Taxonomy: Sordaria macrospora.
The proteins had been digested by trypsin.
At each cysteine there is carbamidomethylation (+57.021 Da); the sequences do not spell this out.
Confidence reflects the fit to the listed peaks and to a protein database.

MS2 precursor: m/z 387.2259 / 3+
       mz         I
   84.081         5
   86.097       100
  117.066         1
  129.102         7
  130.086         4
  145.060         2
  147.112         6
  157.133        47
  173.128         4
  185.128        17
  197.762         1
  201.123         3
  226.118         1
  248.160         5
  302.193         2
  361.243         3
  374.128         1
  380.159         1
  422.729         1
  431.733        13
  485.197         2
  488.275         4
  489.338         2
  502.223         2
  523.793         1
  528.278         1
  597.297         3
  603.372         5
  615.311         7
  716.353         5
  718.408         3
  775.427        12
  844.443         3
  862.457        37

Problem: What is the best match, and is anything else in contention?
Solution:
- LAISGDNKLTK (99%)

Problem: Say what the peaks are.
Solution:
imm K-NH3: 84.081
imm L/I: 86.097
int SG-CO: 117.066
y1-H2O: 129.102
y1-NH3: 130.086
int SG: 145.060
y1: 147.112
a2: 157.133
int IS-CO: 173.128
b2: 185.128
int IS: 201.123
y2: 248.160
y5++: 302.193
y3: 361.243
int SGDN: 374.128
y8-H2O++: 422.729
y8++: 431.733
y9++: 488.275
y4: 489.338
y10++: 523.793
y6: 718.408
y7: 775.427
y8-H2O: 844.443
y8: 862.457

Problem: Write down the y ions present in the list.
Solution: y1, y2, y3, y4, y5, y6, y7, y8, y9 and y10.

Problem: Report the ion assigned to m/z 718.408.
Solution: Assignment for m/z 718.408: y6, i.e. the last 6 residues (DNKLTK), charge 1+.

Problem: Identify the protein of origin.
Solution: Tyrosine--tRNA ligase (SMACR_05150, A0A8S8ZM13), residues 15 to 25.